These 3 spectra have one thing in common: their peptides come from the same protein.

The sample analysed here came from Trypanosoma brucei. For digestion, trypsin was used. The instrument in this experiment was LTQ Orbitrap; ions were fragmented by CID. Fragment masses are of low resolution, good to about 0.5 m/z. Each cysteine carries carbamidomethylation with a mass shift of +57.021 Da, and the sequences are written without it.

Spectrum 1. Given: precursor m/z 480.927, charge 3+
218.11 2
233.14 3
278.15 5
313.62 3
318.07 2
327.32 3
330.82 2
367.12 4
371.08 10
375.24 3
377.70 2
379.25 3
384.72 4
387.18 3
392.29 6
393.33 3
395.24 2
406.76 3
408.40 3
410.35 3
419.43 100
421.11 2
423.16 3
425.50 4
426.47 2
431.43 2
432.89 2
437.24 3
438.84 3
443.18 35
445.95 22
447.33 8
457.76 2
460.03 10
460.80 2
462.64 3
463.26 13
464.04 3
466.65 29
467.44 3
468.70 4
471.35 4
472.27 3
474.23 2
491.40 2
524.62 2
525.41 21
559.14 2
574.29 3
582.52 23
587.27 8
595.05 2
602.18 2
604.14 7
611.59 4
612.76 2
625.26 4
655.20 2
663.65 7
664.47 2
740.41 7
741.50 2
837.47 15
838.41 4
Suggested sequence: GGYNVIPDTVHLR - 0.99
Assigned peaks: 740.41 = y6 | 371.08 = y6++ | 837.47 = y7 | 419.43 = y7++ | 525.41 = y9++ | 582.52 = y10++ | 443.18 = y11+++ | 278.15 = b3 | 392.29 = b4 | 466.65 = y8-H2O++ | 463.26 = a5 | 741.50 = y6 isotope | 838.41 = y7 isotope

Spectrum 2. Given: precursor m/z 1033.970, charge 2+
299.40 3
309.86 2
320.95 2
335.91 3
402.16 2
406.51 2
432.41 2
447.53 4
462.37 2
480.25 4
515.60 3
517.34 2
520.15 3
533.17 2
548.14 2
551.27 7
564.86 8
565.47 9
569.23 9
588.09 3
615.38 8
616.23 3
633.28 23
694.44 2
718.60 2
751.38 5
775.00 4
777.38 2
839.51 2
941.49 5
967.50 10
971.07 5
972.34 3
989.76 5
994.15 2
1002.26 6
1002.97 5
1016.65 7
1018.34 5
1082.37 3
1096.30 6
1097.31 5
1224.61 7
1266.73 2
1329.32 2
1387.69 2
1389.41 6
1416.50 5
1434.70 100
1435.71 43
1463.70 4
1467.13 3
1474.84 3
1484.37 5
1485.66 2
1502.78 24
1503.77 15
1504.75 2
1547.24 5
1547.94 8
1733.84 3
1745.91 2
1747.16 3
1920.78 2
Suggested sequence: ADM(+15.99)DALPLQEESGEPFSSK - 0.99
Assigned peaks: 565.47 = y5 | 694.44 = y6 | 751.38 = y7 | 967.50 = y9 | 1224.61 = y11 | 1434.70 = y13 | 1547.94 = y14 | 1733.84 = y16 | 520.15 = b5 | 633.28 = b6 | 1502.78 = b14 | 1920.78 = b18 | 615.38 = b6-H2O | 1082.37 = b10-H2O | 1485.66 = b14-NH3 | 616.23 = b6-H2O isotope | 1435.71 = y13 isotope | 1503.77 = b14 isotope

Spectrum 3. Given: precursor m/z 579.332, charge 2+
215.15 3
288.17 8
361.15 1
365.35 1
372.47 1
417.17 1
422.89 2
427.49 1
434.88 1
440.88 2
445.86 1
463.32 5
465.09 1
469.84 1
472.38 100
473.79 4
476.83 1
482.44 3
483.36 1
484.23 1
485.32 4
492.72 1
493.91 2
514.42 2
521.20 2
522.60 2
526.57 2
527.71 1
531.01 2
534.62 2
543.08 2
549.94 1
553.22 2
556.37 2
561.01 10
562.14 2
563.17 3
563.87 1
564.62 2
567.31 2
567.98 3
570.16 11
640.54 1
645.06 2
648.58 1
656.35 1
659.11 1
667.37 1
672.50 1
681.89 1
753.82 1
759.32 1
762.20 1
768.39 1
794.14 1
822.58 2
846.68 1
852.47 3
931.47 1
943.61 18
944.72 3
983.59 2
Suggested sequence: LTPSSVVADLR - 0.99
Assigned peaks: 288.17 = y2 | 943.61 = y9 | 472.38 = y9++ | 215.15 = b2 | 556.37 = y5-NH3 | 463.32 = y9-H2O++ | 852.47 = b9-H2O | 570.16 = precursor-H2O++ | 944.72 = y9 isotope

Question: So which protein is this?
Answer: Aminoacylase, putative (TB927.1.3000, Q4GYS3).

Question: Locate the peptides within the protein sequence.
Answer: LTPSSVVADLR (55-65), ADMDALPLQEESGEPFSSK (78-96), GGYNVIPDTVHLR (246-258).

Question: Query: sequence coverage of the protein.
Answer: The coverage comes to 43 of 402 residues, or 11%.